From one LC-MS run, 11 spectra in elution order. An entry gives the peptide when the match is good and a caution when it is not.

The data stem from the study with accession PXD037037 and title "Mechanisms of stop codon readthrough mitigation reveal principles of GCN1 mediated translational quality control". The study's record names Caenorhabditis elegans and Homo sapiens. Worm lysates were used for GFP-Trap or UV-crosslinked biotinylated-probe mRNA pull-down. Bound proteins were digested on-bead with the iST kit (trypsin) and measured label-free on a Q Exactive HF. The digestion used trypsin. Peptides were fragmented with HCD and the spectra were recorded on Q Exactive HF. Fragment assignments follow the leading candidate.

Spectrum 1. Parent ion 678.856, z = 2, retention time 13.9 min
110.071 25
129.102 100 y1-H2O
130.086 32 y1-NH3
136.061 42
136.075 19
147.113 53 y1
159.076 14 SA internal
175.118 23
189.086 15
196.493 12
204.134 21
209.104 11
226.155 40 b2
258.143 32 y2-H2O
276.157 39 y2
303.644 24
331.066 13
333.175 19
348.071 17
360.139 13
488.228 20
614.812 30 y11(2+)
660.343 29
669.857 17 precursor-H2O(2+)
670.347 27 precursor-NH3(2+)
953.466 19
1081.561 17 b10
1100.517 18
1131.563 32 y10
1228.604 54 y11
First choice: KPSASERLPDEK (90%)

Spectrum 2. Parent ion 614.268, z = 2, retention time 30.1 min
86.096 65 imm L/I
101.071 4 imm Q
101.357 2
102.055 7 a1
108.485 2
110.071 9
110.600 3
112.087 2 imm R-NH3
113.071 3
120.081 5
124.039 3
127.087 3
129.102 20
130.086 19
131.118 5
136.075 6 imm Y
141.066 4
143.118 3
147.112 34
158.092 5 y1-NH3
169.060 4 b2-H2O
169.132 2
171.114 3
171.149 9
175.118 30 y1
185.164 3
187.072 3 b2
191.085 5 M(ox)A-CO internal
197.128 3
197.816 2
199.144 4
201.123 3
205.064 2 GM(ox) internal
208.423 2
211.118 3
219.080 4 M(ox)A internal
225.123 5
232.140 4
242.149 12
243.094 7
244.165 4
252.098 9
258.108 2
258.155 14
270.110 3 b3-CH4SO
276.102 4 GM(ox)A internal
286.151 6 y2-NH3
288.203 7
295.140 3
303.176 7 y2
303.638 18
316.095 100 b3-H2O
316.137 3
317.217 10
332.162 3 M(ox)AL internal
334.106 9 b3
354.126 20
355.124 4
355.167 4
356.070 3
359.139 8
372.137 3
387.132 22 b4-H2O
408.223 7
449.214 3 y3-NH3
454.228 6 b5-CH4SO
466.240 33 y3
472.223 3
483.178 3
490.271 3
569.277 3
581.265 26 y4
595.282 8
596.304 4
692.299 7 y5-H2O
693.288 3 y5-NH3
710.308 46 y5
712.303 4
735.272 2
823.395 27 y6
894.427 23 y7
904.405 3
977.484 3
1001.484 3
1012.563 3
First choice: EGM(ox)ALEDYQR (99%)

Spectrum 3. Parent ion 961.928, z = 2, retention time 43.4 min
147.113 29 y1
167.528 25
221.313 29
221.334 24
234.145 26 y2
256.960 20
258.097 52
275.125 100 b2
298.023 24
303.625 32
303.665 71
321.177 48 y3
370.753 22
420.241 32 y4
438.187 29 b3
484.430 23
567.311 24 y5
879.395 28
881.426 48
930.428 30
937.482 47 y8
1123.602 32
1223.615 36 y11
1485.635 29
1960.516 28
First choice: HHYM(ox)DGQTPC(cam)LFVSSK (99%)

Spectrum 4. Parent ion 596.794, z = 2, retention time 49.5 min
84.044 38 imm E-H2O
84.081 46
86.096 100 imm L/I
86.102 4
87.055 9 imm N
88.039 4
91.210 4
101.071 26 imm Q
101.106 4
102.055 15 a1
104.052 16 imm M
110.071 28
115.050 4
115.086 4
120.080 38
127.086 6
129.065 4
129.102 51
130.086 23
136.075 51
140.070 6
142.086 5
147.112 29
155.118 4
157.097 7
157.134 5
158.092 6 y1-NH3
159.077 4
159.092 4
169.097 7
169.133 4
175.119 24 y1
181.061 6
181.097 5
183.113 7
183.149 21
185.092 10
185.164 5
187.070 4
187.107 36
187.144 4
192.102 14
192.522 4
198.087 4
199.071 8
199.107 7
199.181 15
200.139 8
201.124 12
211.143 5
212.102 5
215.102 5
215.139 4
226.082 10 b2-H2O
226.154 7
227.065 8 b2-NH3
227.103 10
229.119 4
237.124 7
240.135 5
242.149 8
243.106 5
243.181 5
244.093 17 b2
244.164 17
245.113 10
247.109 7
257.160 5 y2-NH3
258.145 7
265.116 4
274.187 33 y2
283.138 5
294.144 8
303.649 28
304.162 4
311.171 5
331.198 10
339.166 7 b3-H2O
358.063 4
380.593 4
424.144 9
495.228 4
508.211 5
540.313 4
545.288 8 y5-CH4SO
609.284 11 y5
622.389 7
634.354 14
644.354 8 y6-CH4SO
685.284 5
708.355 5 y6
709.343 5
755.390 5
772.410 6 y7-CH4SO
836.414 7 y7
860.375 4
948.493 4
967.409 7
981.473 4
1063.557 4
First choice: ENIQVGM(ox)MVR (50%); alternatively ENIQVGMM(ox)VR (45%)

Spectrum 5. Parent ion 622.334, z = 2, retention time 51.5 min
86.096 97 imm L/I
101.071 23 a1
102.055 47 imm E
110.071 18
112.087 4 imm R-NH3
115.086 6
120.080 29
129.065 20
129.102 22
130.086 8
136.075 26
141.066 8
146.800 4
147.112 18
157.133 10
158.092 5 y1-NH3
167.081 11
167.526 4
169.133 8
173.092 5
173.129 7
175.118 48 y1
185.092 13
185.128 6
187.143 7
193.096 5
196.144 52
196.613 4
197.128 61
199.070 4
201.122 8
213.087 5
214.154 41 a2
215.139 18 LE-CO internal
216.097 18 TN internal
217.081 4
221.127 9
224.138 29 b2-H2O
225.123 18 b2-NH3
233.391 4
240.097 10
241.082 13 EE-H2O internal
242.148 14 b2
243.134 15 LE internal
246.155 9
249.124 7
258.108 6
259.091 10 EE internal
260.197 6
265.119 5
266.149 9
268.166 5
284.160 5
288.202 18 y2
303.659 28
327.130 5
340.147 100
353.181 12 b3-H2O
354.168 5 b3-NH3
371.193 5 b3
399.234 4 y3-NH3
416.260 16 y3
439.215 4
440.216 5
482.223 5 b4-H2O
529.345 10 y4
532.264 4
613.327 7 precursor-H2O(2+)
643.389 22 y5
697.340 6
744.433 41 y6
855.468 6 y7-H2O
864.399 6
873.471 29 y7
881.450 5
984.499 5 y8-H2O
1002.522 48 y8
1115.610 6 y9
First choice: QLEETNLQLR (99%)

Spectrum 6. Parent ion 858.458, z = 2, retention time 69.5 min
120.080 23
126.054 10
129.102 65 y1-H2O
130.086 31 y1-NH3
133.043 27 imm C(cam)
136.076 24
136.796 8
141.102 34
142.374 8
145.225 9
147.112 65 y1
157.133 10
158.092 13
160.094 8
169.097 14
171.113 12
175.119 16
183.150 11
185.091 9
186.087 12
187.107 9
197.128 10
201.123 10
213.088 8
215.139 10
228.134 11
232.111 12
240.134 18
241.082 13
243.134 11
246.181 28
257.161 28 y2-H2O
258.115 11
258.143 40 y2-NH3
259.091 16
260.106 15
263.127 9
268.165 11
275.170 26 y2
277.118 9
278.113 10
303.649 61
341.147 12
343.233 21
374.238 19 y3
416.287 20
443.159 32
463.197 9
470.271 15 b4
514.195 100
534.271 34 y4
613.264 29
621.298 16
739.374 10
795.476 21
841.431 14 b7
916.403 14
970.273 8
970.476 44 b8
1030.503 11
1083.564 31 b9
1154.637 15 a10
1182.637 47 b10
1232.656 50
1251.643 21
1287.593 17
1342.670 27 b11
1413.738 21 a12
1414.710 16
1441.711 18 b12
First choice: RIAELEEELVC(cam)VQK (90%)

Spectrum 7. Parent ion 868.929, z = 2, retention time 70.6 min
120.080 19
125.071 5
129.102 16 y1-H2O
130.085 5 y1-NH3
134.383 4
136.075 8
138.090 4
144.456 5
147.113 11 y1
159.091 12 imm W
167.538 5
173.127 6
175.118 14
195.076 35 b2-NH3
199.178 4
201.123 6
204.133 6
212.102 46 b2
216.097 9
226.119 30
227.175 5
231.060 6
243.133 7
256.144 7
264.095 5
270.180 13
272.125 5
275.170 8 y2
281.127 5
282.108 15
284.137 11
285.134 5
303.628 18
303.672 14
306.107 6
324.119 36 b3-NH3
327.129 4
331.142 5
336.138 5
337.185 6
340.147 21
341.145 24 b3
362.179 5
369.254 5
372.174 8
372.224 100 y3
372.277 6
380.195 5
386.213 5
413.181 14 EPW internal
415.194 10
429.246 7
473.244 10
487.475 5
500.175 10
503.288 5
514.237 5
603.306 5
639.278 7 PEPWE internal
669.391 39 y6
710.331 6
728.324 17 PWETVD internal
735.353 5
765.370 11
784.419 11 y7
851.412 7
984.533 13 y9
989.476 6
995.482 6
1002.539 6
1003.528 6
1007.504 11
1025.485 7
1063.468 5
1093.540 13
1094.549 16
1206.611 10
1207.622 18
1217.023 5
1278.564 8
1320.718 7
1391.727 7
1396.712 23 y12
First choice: NPEPWETVDPTVPQK (99%)

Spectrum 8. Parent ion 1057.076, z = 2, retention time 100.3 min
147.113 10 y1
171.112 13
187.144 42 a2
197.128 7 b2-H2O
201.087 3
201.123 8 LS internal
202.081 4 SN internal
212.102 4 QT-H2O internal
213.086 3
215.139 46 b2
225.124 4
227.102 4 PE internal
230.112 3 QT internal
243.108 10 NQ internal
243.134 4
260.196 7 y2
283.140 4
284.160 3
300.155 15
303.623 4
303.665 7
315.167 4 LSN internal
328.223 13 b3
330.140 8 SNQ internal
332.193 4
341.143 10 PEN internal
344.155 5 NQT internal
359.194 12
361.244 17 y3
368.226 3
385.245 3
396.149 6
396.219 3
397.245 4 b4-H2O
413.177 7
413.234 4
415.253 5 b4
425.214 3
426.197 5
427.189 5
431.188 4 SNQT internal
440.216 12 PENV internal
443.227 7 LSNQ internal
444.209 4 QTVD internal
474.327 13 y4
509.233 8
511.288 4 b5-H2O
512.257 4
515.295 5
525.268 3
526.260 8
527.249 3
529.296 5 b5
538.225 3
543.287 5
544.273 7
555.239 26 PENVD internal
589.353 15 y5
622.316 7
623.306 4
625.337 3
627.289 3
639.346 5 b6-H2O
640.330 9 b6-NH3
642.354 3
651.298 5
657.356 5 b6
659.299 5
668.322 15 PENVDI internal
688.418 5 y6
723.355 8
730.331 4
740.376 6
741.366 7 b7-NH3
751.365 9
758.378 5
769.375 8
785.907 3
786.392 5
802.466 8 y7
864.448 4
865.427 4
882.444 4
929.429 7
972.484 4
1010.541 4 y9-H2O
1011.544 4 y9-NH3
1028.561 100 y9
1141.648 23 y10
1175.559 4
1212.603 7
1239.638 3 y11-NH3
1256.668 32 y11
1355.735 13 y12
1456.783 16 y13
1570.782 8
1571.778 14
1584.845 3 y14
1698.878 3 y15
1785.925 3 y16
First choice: TILSNQTVDIPENVDITLK (90%)

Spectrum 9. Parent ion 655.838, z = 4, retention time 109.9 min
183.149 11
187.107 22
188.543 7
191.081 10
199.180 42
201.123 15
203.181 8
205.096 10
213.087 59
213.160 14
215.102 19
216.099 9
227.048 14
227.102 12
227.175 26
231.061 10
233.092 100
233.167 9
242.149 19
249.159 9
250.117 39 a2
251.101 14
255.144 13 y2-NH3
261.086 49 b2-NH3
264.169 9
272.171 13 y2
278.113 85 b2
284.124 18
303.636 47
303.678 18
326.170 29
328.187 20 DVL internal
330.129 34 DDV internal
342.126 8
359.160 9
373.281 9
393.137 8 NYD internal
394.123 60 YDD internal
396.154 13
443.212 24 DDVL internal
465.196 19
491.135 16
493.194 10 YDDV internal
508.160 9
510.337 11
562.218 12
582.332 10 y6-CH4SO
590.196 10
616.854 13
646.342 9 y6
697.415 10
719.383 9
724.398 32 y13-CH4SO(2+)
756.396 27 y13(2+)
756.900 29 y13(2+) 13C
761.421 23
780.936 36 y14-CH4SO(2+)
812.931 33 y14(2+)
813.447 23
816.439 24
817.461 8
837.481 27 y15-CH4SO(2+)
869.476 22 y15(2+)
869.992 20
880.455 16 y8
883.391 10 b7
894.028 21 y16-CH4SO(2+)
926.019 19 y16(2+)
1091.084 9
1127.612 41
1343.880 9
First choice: YNYDDVLLLSQFIRPHGGM(ox)LPR (90%)

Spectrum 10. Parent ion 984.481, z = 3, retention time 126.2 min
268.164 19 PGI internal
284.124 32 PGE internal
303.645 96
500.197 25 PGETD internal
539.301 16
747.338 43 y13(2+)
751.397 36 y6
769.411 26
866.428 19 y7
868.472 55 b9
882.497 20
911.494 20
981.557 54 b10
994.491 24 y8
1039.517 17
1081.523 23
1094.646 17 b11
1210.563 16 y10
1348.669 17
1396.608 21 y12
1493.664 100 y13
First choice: VPGITIATDIIC(cam)GFPGETDQDFQETVK (90%)

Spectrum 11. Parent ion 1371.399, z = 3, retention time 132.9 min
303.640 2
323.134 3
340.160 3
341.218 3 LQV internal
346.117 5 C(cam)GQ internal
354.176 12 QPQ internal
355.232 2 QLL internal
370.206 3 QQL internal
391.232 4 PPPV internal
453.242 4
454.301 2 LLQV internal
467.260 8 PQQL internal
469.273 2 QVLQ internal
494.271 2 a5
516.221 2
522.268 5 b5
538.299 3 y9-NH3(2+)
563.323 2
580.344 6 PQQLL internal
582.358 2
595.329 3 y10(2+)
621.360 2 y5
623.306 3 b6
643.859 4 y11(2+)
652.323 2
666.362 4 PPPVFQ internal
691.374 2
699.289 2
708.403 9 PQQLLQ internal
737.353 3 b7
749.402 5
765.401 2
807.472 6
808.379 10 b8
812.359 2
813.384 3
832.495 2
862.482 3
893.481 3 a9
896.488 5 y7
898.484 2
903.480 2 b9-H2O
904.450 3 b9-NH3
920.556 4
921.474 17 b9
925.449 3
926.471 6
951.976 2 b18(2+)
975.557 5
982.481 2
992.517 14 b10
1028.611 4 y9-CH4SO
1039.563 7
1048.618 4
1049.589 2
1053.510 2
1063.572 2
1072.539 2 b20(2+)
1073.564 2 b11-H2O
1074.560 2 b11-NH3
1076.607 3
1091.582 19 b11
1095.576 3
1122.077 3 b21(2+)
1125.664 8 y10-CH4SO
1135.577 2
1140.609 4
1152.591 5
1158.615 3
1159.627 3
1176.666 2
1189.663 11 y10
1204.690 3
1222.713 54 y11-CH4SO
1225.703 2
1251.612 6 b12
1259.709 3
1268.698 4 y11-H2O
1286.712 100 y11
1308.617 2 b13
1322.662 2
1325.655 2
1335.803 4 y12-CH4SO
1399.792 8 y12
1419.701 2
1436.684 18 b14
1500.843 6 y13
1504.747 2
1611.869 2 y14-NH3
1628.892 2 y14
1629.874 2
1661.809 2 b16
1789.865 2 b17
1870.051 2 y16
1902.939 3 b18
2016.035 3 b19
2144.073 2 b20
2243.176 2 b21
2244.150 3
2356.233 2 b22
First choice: GVDHLTNAIAVC(cam)GQPQQLLQVLQQTLPPPVFQM(ox)LLTK (99%)